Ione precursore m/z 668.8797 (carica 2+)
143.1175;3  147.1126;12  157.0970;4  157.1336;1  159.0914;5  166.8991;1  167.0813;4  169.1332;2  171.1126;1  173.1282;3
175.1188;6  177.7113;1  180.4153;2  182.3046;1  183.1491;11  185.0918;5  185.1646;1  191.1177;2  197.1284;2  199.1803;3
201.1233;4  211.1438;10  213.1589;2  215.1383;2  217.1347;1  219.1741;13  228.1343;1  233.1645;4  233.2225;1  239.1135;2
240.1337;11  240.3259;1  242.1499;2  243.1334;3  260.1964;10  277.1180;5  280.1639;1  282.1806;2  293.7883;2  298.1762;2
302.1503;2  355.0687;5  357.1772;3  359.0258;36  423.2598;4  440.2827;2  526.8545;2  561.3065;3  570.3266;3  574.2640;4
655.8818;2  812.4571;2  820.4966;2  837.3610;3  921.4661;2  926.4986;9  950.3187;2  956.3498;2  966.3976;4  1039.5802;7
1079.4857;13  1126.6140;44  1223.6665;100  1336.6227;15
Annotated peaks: 147.1126 y1+ +K, 260.1964 y2+ +L, 423.2598 y3+ +Y, 570.3266 y4+ +F, 812.4571 y6+ +EL, 926.4986 y7+ +N, 1039.5802 y8+ +L, 1126.6140 y9+ +S, 1223.6665 y10+ +P, 211.1438 b2+ +IP, 298.1762 b3+ +S, 280.1639 b3-H2O+, 183.1491 a2+, 157.0970 int PS-CO, 167.0813 int PS-H2O, 173.1282 int SL-CO, 185.0918 int PS, 201.1233 int SL, 215.1383 int EL-CO, 228.1343 int LN, 243.1334 int EL, 357.1772 int LNE
Interpretation: IPSLNELFYLK
Estimated confidence: 99%
Mods: none
Calculated monoisotopic mass: 1335.7438 Da
Mass error: +0.8 ppm
Matched intensity: 58%
Bond coverage: 9 of 10
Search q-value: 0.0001
Source protein: Cilia- and flagella-associated protein 410 (Cfap410, Q8C6G1)
Position in protein: 74-84
Precursor neutral mass: 1335.745 Da
Residues the ladder does not order: E6-L7

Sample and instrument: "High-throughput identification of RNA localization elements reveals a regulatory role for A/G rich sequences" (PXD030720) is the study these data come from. Biological source: Mus musculus. Desthiobiotinylated in vitro transcribed RNA probes on streptavidin beads incubated with differentiated CAD or N2a cell lysate; eluates TCA-precipitated, microwave-assisted trypsin digestion; nanoAcquity UPLC with Q Exactive, HCD; MaxQuant label-free. Sample details: material: RNA pull-down eluate from differentiated neuronal cell lysate; extract: desthiobiotinylated RNA affinity purification. Digestion was done with trypsin. What were the spectra measured on? Q Exactive HF. Note that fragments of known charge are reported as if singly charged.